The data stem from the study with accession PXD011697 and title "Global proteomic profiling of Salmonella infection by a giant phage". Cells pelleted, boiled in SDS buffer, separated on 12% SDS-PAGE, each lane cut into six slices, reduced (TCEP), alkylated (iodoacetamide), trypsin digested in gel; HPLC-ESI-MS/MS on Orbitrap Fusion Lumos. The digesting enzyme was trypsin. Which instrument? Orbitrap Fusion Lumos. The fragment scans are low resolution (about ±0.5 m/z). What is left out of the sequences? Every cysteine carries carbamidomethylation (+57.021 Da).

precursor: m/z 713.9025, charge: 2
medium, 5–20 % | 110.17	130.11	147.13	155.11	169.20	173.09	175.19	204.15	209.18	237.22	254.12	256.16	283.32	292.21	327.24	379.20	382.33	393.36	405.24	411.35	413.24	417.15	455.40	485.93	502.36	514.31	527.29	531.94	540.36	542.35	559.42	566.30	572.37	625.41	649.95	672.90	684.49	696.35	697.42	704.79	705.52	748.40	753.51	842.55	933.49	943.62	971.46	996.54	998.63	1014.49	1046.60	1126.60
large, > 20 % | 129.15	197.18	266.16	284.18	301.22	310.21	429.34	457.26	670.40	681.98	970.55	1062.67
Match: [Delta:H(2)C(2)]-IGIM[Oxidation]PGHIHKPGK
Estimated probability: 0.85
Other candidates: something unlisted 0.15
Mods: an acetaldehyde adduct on the N-terminus and oxidation on M4
Monoisotopic mass: 1425.7915 Da
Share of listed intensity explained: 48%
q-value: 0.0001
Fragment ions: 110.17 immonium H | 129.15 y1-H2O | 147.13 y1 | 169.20 a2 | 197.18 b2 | 204.15 y2 | 284.18 y3-NH3 | 292.21 b3-H2O | 301.22 y3 | 310.21 b3 | 411.35 y4-H2O | 429.34 y4 | 457.26 b4 | 485.93 y9^2+ | 559.42 y10^2+ | 566.30 y5 | 704.79 p-H2O^2+ | 748.40 b7 | 970.55 y9 | 971.46 y9 isotope | 998.63 b9 | 1126.60 b10